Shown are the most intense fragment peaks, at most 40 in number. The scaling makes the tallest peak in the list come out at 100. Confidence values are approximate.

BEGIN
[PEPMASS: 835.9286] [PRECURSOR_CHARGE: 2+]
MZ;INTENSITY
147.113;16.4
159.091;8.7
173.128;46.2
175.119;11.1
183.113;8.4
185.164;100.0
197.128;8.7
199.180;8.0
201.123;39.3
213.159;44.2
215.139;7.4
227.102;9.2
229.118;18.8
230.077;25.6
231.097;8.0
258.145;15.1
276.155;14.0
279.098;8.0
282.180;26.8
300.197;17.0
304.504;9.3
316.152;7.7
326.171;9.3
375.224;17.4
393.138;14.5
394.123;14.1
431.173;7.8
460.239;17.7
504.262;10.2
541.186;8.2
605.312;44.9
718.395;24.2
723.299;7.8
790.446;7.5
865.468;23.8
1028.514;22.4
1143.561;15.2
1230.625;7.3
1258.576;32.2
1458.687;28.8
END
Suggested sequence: VLSLDDYFITEVEK, 99%
Molecular formula: C77H119N15O26
Monoisotopic mass: 1669.8451 Da
Mass error: -1.4 ppm
Matched intensity: 80%
Cleavages seen: 12 of 13
From protein: YLP motif-containing protein 1 (YLPM1, P49750)
Species: Homo sapiens
Observed mass: 1669.843 Da
Fragment assignments:
147.113  y1
173.128  int(LS-CO)
183.113  int(LS-H2O)
185.164  a2
197.128  int(IT-H2O)
201.123  int(LS)
213.159  b2
215.139  int(IT)
229.118  int(LD)
231.097  int(TE)
258.145  y2-H2O
276.155  y2
279.098  int(DY)
282.180  b3-H2O
300.197  b3
375.224  y3
394.123  int(DDY)
431.173  int(SLDD)
504.262  y4
605.312  y5
718.395  y6
865.468  y7
1028.514  y8
1143.561  y9
1258.576  y10
1458.687  y12

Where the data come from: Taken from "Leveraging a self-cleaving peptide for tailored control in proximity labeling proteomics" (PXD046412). Derived from Homo sapiens. The sample: material: cells; extract: streptavidin pull-down of biotinylated proteins. Proteins were proteolysed with trypsin. MS/MS acquired on Q Exactive HF. Charge deconvolution was applied to those fragments whose charge was readable.